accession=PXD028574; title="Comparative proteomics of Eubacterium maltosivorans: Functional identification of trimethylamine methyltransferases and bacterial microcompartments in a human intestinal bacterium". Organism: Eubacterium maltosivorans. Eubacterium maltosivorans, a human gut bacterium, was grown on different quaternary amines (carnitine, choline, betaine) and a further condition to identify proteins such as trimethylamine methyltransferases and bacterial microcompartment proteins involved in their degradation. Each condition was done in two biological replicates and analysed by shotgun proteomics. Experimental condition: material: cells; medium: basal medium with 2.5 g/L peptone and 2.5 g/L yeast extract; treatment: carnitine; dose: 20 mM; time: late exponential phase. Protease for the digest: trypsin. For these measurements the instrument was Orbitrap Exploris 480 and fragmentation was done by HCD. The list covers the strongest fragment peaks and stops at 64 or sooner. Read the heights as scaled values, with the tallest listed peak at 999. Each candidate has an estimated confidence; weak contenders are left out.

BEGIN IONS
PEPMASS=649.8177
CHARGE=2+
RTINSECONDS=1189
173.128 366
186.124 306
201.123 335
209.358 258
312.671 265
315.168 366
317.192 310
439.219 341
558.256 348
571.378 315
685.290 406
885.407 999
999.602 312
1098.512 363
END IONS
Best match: LSNVTVMDYEK
Match confidence: 0.99
PTMs: none | Elemental formula: C56H91N13O20S | Theoretical neutral mass: 1297.6224 Da | Bond coverage: 5 of 10 | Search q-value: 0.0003 | From protein: 4Fe-4S dicluster domain-containing protein (CPZ25_002025, A0A4P9C427) | Position in protein: 34-44 | Taxon: Eubacterium maltosivorans | Neutral mass: 1297.621 Da
Identified fragments:
439.219 → y3
685.290 → y5
885.407 → y7
1098.512 → y9
201.123 → b2
315.168 → b3
173.128 → a2